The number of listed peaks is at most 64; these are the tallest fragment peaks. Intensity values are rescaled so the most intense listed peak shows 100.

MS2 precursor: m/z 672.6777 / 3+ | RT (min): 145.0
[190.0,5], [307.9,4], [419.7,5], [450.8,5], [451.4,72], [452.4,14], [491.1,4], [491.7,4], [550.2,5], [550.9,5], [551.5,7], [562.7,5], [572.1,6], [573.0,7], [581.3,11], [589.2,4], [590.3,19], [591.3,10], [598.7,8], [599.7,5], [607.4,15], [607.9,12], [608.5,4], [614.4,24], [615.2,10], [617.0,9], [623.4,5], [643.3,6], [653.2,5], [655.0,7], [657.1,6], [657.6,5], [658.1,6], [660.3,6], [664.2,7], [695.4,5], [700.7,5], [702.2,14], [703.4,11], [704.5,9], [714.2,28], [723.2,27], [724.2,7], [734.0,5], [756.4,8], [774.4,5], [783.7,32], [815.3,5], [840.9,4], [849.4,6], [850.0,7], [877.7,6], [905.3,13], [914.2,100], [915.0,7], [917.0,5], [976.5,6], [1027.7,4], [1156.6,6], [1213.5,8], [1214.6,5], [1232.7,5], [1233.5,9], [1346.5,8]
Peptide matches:
* [Acetyl]-M[Oxidation]EGDVLDTLEALGYK[TMTpro]: 99%
PTMs: acetylation on the N-terminus, oxidation on M1 and a TMTpro tag on K15 | Backbone bonds with an ion: 8 of 14 | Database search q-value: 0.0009 | From protein: Protein FAM98B (Fam98b, Q80VD1) | Residues: 12-26 | Organism: Mus musculus | Precursor neutral mass: 2015.011 Da | Stretches of unproven order: E2-D4, D7-E10, L12-G13
Fragment assignments: b1 at 190.0, y2++ at 307.9, y1 at 451.4, y1 isotope at 452.4, b4 at 491.1, b10++ at 581.3, b5 at 590.3, b11-H2O++ at 607.9, y2 at 614.4, y2 isotope at 615.2, b11++ at 617.0, y9++ at 657.6, b13++ at 702.2, b6 at 703.4, y10++ at 714.2, b14++ at 783.7, y14-H2O++ at 905.3, y14++ at 914.2, b11 at 1232.7

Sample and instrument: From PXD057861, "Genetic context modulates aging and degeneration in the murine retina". The biological material was derived from Mus musculus. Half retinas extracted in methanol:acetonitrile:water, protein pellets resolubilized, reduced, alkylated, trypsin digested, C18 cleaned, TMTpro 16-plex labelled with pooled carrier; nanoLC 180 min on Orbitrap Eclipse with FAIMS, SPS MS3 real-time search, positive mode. The sample: material: retina; mixed conditions: nine mouse strains at 4, 12 and 18 months, both sexes, plus pooled carrier channel. For digestion, trypsin was used. The instrument in this experiment was Orbitrap Eclipse; ions were fragmented by CID. Fragment tolerance: 0.5 m/z.